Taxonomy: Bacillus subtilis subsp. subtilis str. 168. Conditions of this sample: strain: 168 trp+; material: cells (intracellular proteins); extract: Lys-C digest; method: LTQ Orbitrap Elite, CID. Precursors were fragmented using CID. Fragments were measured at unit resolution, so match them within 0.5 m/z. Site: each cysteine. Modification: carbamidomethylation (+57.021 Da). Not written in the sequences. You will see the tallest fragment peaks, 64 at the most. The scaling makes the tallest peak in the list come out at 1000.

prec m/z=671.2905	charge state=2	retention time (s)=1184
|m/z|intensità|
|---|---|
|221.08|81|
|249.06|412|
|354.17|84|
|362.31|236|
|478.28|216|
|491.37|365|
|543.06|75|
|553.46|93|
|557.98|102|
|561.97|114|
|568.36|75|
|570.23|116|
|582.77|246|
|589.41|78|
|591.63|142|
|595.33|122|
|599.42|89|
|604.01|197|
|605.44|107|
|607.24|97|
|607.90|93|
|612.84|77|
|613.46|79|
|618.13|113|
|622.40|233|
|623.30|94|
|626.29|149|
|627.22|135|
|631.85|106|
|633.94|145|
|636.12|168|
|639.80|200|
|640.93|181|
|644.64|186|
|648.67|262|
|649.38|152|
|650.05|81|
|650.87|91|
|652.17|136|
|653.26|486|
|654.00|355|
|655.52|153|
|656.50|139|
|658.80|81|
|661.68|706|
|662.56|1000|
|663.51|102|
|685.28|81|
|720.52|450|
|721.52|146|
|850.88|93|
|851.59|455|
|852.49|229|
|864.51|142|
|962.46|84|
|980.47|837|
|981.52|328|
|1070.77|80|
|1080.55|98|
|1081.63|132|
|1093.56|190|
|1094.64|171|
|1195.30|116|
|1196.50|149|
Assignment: (pyro)-QHIEMNQSEDK (prob. 99%)
Modified residues: cyclisation to pyroglutamate on the N-terminus | Intensity explained: 45% | Bonds covered: 6 of 10 | Protein match: Uncharacterized protein YvfG (yvfG, P71066) | Stretches of unproven order: Q1-H2, N6-Q7, S8-E9, D10-K11
Explained peaks:
662.56 → precursor-H2O 2+
980.47 → y8
851.59 → y7
720.52 → y6
249.06 → b2
491.37 → b4
981.52 → y8 iso1
362.31 → b3
622.40 → b5
852.49 → y7 iso1
478.28 → y4
1093.56 → y9
721.52 → y6 iso1
864.51 → b7
605.44 → b5-NH3
1080.55 → b9
623.30 → b5 iso1
962.46 → y8-H2O
589.41 → y5-NH3